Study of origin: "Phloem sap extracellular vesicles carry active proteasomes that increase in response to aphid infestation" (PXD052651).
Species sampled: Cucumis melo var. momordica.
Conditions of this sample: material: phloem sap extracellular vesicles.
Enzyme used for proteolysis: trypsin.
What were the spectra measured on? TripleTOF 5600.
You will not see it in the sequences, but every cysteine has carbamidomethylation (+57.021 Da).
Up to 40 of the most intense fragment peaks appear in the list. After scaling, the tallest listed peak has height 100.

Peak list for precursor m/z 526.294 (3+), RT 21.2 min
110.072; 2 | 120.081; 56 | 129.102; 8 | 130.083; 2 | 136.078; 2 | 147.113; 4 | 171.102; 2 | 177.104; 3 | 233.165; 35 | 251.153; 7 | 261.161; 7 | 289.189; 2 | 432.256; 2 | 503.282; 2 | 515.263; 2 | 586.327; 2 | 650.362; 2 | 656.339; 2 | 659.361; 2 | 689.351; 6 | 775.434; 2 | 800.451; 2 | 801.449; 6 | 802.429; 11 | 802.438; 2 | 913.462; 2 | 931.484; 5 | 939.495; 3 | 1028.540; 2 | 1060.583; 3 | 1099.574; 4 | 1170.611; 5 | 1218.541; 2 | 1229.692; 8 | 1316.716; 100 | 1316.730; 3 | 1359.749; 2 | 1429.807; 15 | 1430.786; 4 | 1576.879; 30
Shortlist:
- FLSGLKEERVEAAK	secure
Chemical formula: C70H117N19O22; Monoisotopic mass: 1575.8621 Da; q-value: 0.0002; Protein match: 6-phosphogluconate dehydrogenase, decarboxylating (E5676_scaffold169G002140, A0A5A7T840); Position in protein: 318-331
What each peak is: F immonium (120.081) | y1-H2O (129.102) | y1 (147.113) | a2 (233.165) | b2 (261.161) | y3 (289.189) | b7 (775.434) | y7 (802.438) | y8-H2O (913.462) | y8 (931.484) | b9 (1060.583) | y11 (1229.692) | y12 (1316.716) | b12 (1359.749) | y13 (1429.807) | b13 (1430.786) | p (1576.879)